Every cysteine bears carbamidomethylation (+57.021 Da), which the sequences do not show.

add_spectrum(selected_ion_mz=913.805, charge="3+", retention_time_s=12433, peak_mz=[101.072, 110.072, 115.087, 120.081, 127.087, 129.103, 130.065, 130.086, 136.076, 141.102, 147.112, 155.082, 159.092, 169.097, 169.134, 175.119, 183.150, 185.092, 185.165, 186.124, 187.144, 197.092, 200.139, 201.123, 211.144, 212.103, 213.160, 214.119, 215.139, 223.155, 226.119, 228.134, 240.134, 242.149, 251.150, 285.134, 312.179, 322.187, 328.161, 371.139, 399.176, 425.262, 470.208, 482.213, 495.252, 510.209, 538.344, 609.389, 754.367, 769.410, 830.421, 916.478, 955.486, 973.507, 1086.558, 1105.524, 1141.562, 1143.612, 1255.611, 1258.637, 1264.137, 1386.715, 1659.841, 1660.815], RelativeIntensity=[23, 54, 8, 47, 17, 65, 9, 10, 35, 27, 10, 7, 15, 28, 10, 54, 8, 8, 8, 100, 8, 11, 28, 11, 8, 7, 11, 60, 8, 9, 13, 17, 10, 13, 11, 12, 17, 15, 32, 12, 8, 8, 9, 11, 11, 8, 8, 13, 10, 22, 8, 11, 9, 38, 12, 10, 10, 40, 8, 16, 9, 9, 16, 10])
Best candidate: NVNIQNFHISWKDGLGFCALIHR
Assignment confidence: almost certain
Modifications: only the fixed ones | Theoretical neutral mass: 2738.3864 Da | Protein: Alpha-actinin-1 (ACTN1, P12814) | Position in protein: 163-185 | Neutral mass: 2738.393 Da | Residues whose order the peaks leave open: N1-V2, I4-F7, H8-I9, S10-W11, G14-L15
Matched peaks: [(186.12, "a2"), (214.12, "b2"), (110.07, "imm H"), (175.12, "y1"), (120.08, "imm F"), (1143.61, "y10"), (973.51, "y8"), (328.16, "b3"), (200.14, "internal-NI-CO"), (101.07, "imm Q"), (769.41, "y6"), (312.18, "y2"), (228.13, "internal-NI"), (1659.84, "y14"), (1258.64, "y11"), (159.09, "imm W"), (242.15, "internal-IQ"), (609.39, "y5"), (285.13, "internal-FH"), (197.09, "b2-NH3"), (916.48, "y7"), (251.15, "internal-HI"), (201.12, "internal-IS"), (1141.56, "y19-NH3 2+"), (223.16, "internal-HI-CO"), (955.49, "y16 2+"), (1386.72, "y12"), (538.34, "y4"), (399.18, "internal-NFH"), (425.26, "y3"), (830.42, "b7")]

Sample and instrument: The sample derives from Homo sapiens. Sample details: material: peripheral blood mononuclear cells; treatment: inflammatory stimulation; extract: cytoplasmic protein fraction; method: Q Exactive, shotgun LC-MS/MS. The digestion used trypsin. For these spectra the fragmentation method was HCD.